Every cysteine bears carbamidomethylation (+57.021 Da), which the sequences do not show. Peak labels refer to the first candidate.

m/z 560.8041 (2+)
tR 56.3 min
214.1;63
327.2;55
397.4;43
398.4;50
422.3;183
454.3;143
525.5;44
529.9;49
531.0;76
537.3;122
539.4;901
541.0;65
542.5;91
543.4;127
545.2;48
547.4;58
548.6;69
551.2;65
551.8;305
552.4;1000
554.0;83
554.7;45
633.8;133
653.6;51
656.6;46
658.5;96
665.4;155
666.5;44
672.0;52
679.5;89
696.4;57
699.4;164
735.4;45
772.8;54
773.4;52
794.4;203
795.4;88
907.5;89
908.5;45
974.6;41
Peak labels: 422.3 = y3 +FQK; 537.3 = y4 +D; 665.4 = y5 +K; 794.4 = y6 +E; 907.5 = y7 +L; 454.3 = y7++; 214.1 = b2 +[Carbamyl]-GL; 327.2 = b3 +L; 699.4 = b6 +EKD; 974.6 = b8 +FQ; 551.8 = parent-H2O++; 666.5 = y5 M+1; 795.4 = y6 M+1; 908.5 = y7 M+1
Best match: [Carbamyl]-GLLEKDFQK
Match probability: 75%
Alternative assignments: other - 25%
Observed mass: 1119.594 Da

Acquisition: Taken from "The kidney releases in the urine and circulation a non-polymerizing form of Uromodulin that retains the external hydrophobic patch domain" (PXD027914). Sample species: Homo sapiens. Recorded for this sample: method: Orbitrap Fusion Lumos, trypsin digest, CID. Proteins were digested with trypsin. Fragmentation method: CID. Low-resolution MS/MS; allow 0.5 m/z on fragment masses.